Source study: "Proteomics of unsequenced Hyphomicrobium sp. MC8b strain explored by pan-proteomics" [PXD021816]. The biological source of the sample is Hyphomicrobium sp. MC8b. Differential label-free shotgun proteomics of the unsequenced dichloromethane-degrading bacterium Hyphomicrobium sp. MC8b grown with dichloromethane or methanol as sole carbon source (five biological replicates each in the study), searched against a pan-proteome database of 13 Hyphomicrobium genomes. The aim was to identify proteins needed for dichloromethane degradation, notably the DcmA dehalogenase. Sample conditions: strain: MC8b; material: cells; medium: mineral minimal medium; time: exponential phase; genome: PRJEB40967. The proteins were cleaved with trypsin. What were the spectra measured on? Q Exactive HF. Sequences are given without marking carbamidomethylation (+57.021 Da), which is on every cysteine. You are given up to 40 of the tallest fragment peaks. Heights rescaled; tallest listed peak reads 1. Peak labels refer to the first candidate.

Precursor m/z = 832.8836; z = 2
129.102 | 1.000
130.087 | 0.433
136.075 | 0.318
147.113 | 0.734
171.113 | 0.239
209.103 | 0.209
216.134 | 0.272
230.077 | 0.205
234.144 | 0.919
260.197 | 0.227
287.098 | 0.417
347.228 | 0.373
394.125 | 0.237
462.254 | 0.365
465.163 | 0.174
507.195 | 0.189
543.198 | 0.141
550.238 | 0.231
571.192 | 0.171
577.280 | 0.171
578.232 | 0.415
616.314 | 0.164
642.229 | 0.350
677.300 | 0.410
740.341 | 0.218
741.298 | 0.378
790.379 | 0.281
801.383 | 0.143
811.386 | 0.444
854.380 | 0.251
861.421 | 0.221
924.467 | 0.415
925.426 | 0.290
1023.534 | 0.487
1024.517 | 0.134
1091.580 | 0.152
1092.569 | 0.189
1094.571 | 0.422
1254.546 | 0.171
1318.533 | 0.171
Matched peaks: y1-H2O 129.102 | y1-NH3 130.087 | imm(Y) 136.075 | y1 147.113 | int. AV 171.113 | int. HA 209.103 | y2-H2O 216.134 | b2 230.077 | y2 234.144 | b3 287.098 | y3 347.228 | int. YDD 394.125 | y4 462.254 | int. AYDD 465.163 | b5-CH4SO 507.195 | a5 543.198 | b5 571.192 | y5 577.280 | b6-CH4SO 578.232 | y11++ 616.314 | b6 642.229 | b7-CH4SO 677.300 | y6 740.341 | b7 741.298 | b8-CH4SO 790.379 | y7 811.386 | b8 854.380 | b9-CH4SO 861.421 | y8 924.467 | b9 925.426 | y9 1023.534 | y10 1094.571 | b12 1318.533
Peptide: DNGM(+15.99)HAVIAYDDLSK
Estimated confidence: 99%
Formula: C70H109N19O26S | Monoisotopic mass: 1663.7512 Da | Precursor error: +0.9 ppm | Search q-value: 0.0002 | Neutral mass: 1663.753 Da